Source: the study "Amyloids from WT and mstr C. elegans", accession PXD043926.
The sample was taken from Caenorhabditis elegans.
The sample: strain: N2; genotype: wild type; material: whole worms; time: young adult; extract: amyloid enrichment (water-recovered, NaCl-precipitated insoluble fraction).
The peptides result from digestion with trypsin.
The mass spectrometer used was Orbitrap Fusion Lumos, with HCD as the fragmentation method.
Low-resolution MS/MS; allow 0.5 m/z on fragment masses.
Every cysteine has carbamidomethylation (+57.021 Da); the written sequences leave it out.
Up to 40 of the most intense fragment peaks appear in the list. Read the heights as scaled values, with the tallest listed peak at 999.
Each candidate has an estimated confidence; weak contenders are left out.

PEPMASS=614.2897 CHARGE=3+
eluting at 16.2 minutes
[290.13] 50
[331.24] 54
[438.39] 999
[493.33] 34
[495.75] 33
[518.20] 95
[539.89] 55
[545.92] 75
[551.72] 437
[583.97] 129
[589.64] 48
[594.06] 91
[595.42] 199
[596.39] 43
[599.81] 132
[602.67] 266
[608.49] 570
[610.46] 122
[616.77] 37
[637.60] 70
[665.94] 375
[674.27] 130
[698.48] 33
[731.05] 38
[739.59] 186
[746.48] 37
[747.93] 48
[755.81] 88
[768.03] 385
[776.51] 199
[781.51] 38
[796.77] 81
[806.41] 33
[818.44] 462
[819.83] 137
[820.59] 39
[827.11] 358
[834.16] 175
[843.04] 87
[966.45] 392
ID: GMTGFGSGRDVCREGVR
Assignment confidence: high
Bonds covered: 10 of 16 | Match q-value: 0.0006 | Protein match: Protein unc-87 (unc-87, P37806) | Neutral mass: 1839.847 Da | Order taken from the database: G6-S7, G8-R9, V11-E14, G15-V16
Annotated peaks: 331.24 (y3+), 438.39 (y7++), 495.75 (y8++), 602.67 (y10++), 674.27 (y12++), 747.93 (y13++), 518.20 (y14+++), 827.11 (y15++), 551.72 (y15+++), 595.42 (y16+++), 290.13 (b3+), 966.45 (b10+), 755.81 (b14++), 834.16 (b16++), 610.46 (a7+), 776.51 (y6+ or y14++), 608.49 (precursor-H2O+++)